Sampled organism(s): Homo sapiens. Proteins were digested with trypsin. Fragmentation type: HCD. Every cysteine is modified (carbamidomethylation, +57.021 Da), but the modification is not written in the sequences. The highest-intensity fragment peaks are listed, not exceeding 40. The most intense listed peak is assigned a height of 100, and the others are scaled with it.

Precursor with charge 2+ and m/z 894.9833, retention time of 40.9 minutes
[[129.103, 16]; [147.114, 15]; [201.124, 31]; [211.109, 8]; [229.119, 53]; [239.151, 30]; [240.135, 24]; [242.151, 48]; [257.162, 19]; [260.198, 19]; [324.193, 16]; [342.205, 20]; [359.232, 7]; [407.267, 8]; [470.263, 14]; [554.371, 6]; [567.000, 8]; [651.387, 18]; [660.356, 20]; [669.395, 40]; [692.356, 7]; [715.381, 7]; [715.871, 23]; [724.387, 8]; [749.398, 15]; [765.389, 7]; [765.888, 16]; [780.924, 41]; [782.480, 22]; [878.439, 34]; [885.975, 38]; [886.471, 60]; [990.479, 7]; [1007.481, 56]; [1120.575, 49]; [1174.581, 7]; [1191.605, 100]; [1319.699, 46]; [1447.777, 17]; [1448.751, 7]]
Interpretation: EVIQKAIEENNNFIK
Conf.: almost certain, 99%
Modified residues: none; Calculated mass: 1787.9418 Da; Matched intensity: 89%; Protein match: Stathmin-4 (STMN4, Q9H169); Species: Homo sapiens; Precursor neutral mass: 1787.952 Da; Stretches of unproven order: E1-V2
Ion assignments:
1191.605	y10
886.471	precursor-NH3²⁺
1007.481	y8
229.119	b2
1120.575	y9
242.151	internal IQ
1319.699	y11
780.924	y13²⁺
669.395	b6
885.975	precursor-H2O²⁺
878.439	y7
201.124	a2
715.871	y12-NH3²⁺
782.480	b7
342.205	b3
660.356	y11²⁺
257.162	internal QK
260.198	y2
651.387	b6-H2O
1447.777	y12
129.103	y1-H2O
324.193	b3-H2O
749.398	y6
147.114	y1
470.263	b4
407.267	y3
211.109	b2-H2O
724.387	y12²⁺
765.389	b13²⁺
1174.581	y10-NH3
715.381	y12-H2O²⁺